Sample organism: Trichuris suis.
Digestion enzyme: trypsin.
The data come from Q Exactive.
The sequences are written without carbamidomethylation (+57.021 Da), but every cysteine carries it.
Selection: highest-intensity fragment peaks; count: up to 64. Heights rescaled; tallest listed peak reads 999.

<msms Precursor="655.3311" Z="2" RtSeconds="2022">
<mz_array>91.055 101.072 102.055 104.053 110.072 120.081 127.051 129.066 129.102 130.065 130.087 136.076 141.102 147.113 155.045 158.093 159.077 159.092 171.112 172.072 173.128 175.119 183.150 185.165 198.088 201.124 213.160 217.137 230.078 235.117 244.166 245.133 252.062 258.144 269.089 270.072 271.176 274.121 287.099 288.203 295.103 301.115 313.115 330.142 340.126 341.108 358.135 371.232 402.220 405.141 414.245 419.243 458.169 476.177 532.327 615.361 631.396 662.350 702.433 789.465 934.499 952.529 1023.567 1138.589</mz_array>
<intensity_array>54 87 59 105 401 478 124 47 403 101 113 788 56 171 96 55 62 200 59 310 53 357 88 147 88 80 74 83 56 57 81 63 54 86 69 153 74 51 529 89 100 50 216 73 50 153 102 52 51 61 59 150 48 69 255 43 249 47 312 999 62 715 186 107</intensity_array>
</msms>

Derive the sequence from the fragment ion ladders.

The 2+ precursor at m/z 655.3311 corresponds to a neutral mass of 1308.648 Da.

The y series goes from the C-terminus, and its starting value is water plus a proton (19.018):
y1 175.119: +156.101 = R
y2 288.203: +113.084 = L/I
y3 419.243: +131.040 = M
y4 532.327: +113.084 = L/I
y5 631.396: +99.069 = V
y6 702.433: +71.037 = A
y7 789.465: +87.032 = S
y8 952.529: +163.064 = Y
y9 1023.567: +71.038 = A
y10 1138.589: +115.022 = D
Beyond the last y ion, up to the whole peptide (MH+): 171.07 = perhaps G + N (order unknown)

b ions in order from the N-terminus, measured from a proton (1.007):
b2 172.072: +171.065 = perhaps G + N (order unknown)
b3 287.099: +115.027 = D
b4 358.135: +71.036 = A

So far the sequence reads {171.065}DAYSAVLMLR, with masses in place of the unread parts. Mass does not tell L from I, so L stands for either.

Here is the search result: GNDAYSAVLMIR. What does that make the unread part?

- GN: calculated 171.064, observed 171.065
The whole peptide comes to 1308.650 Da, against 1308.648 measured.

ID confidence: confident, 99%
Labelled peaks:
- 104.053: imm. M
- 136.076: imm. Y
- 155.045: b2-NH3
- 158.093: y1-NH3
- 159.077: int SA
- 171.112: int AV
- 172.072: b2
- 175.119: y1
- 185.165: int VL-CO
- 213.160: int VL
- 217.137: int LM-CO
- 230.078: int ND
- 245.133: int LM
- 258.144: int SAV
- 269.089: b3-H2O
- 270.072: b3-NH3
- 271.176: y2-NH3
- 287.099: b3
- 288.203: y2
- 301.115: int NDA
- 330.142: a4
- 340.126: b4-H2O
- 341.108: b4-NH3
- 358.135: b4
- 371.232: int SAVL
- 402.220: y3-NH3
- 419.243: y3
- 532.327: y4
- 631.396: y5
- 702.433: y6
- 789.465: y7
- 952.529: y8
- 1023.567: y9
- 1138.589: y10